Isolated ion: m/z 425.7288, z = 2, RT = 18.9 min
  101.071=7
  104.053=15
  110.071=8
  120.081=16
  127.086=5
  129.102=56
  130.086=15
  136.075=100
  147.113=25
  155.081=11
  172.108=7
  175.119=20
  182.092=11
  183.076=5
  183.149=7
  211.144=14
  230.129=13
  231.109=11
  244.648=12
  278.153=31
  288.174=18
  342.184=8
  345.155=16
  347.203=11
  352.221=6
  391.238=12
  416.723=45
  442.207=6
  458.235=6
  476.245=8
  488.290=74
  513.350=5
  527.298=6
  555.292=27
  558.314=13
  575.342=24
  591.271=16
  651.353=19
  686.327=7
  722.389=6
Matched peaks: 147.11 -> y1; 278.15 -> y2; 391.24 -> y3; 488.29 -> y4; 244.65 -> y4^2; 651.35 -> y5; 722.39 -> y6; 129.10 -> y1-H2O; 130.09 -> y1-NH3; 182.09 -> b2-H2O; 183.08 -> b2-NH3; 345.16 -> b3-H2O; 442.21 -> b4-H2O; 555.29 -> b5-H2O; 686.33 -> b6-H2O; 101.07 -> a1; 172.11 -> a2; 416.72 -> p-H2O^2; 183.15 -> internal PL-CO; 211.14 -> internal PL; 342.18 -> internal PLM; 104.05 -> M immonium; 136.08 -> Y immonium
Peptide call: QAYPLMK (prob. 99%)
Formula: C39H63N9O10S
Monoisotopic mass: 849.4419 Da
Precursor mass error: +1.4 ppm
Share of listed intensity explained: 73%
Backbone bonds with an ion: 6 of 6
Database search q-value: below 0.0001
Species: Akkermansia muciniphila
Order not fixed by the main ion series: none

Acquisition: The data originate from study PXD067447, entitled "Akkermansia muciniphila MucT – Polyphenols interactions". The sample was taken from Akkermansia muciniphila ATCC BAA-835. Sample details: strain: MucT (ATCC BAA-835); material: cells; medium: basal medium; treatment: vehicle control; time: 21 h. The digestion used trypsin. Acquired on Orbitrap Exploris 480 with HCD.